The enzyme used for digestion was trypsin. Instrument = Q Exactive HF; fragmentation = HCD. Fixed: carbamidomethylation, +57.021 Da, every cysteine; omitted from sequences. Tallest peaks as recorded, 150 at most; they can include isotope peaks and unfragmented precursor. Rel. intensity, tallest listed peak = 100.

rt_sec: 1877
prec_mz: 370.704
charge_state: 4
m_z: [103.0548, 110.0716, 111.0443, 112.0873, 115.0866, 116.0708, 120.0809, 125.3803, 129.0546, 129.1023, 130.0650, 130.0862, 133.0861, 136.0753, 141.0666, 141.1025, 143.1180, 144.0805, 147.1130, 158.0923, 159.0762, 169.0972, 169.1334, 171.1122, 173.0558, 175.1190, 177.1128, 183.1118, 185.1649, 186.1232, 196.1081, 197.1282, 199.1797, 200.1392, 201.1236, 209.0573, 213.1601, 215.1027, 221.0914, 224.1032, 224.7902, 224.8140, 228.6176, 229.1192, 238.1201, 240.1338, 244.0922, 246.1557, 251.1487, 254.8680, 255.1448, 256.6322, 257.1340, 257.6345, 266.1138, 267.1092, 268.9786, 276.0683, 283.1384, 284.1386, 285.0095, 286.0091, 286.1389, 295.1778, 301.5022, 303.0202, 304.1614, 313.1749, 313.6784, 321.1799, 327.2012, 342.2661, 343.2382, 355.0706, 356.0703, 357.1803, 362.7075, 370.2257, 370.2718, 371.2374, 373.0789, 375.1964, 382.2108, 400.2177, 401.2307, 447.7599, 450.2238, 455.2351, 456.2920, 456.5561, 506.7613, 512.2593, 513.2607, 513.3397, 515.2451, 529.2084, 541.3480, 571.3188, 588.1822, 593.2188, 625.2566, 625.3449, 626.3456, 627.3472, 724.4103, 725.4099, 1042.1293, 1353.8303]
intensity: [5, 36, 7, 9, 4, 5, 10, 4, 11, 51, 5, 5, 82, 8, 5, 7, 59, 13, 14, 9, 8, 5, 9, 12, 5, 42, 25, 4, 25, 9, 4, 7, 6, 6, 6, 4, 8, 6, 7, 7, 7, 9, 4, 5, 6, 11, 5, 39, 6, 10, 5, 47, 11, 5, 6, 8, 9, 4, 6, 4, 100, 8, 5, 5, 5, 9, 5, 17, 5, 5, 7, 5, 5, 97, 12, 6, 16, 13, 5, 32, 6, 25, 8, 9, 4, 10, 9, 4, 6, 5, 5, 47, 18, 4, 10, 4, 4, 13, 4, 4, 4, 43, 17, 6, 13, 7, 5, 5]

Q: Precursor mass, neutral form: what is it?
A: 1478.787 Da; that is (m/z − 1.00728) times 4.

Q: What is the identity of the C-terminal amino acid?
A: Arginine, i.e. R.

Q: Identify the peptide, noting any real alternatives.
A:
- DGKVDAGLVIHEAR	99%

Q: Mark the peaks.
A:
y4++ 256.6322
y4 512.2593
y5 625.3449
y1 175.1190
y2 246.1557
imm H 110.0716
y3 375.1964
y4 isotope 513.2607
y5++ 313.1749
y5 isotope 626.3456
y6++ 362.7075
y6 724.4103
y4++ isotope 257.1340
y8++ 447.7599
b5 515.2451
y1-NH3 158.0923
imm R-NH3 112.0873
b4 400.2177
b4-H2O 382.2108
y6 isotope 725.4099
y5 2nd isotope 627.3472
b3-H2O 283.1384
internal DAG 244.0922
y5++ isotope 313.6784
b2 173.0558
y4++ 2nd isotope 257.6345
internal VDA 286.1389

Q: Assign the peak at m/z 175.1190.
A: The signal at m/z 175.1190 is annotated y1: the last residue (R), charge 1+.